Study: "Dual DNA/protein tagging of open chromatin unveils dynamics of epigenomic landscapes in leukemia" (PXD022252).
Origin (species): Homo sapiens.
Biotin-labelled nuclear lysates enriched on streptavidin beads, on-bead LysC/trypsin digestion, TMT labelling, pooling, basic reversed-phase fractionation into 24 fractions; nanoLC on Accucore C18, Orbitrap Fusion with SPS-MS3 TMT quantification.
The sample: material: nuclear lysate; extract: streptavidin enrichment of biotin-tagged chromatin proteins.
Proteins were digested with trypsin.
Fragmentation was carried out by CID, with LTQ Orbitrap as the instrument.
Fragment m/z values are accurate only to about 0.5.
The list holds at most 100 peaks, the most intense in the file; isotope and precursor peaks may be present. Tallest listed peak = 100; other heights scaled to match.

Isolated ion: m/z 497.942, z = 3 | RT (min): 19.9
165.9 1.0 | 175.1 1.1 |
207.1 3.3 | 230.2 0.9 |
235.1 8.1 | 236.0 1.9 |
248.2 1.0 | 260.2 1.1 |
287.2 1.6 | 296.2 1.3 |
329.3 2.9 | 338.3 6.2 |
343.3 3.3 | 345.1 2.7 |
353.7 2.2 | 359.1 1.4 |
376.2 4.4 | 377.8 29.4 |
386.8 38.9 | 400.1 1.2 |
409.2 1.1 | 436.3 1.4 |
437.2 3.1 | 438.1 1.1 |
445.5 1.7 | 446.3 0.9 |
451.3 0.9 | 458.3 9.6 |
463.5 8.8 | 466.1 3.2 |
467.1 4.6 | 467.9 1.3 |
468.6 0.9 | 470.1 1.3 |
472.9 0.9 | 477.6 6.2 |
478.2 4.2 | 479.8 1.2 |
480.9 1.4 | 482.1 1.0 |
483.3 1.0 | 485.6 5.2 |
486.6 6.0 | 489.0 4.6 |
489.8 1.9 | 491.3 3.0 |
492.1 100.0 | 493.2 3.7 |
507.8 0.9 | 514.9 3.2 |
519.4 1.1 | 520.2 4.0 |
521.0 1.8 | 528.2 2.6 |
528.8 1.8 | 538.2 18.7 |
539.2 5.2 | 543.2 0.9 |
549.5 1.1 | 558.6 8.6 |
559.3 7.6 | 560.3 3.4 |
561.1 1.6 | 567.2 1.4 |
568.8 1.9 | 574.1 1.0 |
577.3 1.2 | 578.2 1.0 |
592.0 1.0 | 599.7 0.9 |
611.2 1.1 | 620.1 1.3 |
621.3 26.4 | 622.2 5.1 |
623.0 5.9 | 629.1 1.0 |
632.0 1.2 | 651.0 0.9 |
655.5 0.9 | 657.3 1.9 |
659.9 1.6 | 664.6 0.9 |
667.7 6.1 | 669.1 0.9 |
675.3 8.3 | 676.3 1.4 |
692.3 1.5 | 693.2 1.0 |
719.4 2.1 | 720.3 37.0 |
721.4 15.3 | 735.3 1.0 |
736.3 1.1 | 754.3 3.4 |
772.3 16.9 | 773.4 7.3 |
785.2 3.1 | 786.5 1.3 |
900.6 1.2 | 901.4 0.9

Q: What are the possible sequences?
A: (+229.16)-EVYVPHTVYR
Reliability: secure, 99%
Not ruled out: none close

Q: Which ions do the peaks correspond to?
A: prec-H2O^3 (492.1) | y6^2 (386.8) | b4 (720.3) | y6-H2O^2 (377.8) | b3 (621.3) | y4 (538.2) | y6 (772.3) | b4 isotope (721.4) | b2 (458.3) | y9-H2O^2 or y9-NH3^2 (558.6) | y5 (675.3) | y6 isotope (773.4) | y4 isotope (539.2) | b3 isotope (622.2) | y4-H2O (520.2) | y6-H2O (754.3) | y3 (437.2) | b7^2 (528.2) | y5 isotope (676.3) | y3 isotope (438.1)

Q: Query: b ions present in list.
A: b2, b3, b4 and b7.

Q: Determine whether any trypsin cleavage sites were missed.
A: Missed sites: 0.